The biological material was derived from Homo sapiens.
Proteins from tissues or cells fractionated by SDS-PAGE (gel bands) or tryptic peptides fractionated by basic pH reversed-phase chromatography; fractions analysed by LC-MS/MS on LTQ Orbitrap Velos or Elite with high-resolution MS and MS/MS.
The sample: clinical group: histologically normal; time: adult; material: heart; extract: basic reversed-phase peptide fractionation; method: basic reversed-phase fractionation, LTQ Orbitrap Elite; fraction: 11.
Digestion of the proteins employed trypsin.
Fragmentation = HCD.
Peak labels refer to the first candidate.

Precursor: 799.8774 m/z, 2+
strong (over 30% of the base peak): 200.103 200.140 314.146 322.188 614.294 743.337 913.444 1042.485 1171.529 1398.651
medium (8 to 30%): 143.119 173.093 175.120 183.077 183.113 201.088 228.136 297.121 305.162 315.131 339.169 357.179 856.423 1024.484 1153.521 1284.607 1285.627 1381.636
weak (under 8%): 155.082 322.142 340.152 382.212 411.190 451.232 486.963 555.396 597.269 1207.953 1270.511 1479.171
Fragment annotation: 175.120: y1 +R, 322.188: y2 +F, 451.232: y3 +E, 614.294: y4 +Y, 743.337: y5 +E, 856.423: y6 +I, 913.444: y7 +G, 1042.485: y8 +E, 1171.529: y9 +E, 1284.607: y10 +L, 1398.651: y11 +N, 200.103: b2 +AQ, 314.146: b3 +N, 305.162: y2-NH3, 597.269: y4-NH3, 1024.484: y8-H2O, 1153.521: y9-H2O, 1381.636: y11-NH3, 183.077: b2-NH3, 297.121: b3-NH3, 200.140: int. NL-CO, 228.136: int. NL, 339.169: int. NLE-H2O, 357.179: int. NLE
Match: AQNLEEGIEYEFR with an M+1 precursor (highly likely)
Formula: C70H104N18O25 | Theoretical neutral mass: 1596.7420 Da | Intensity explained: 83% | From protein: Titin (TTN, Q8WZ42) | Location: 24411-24423 | Species: Homo sapiens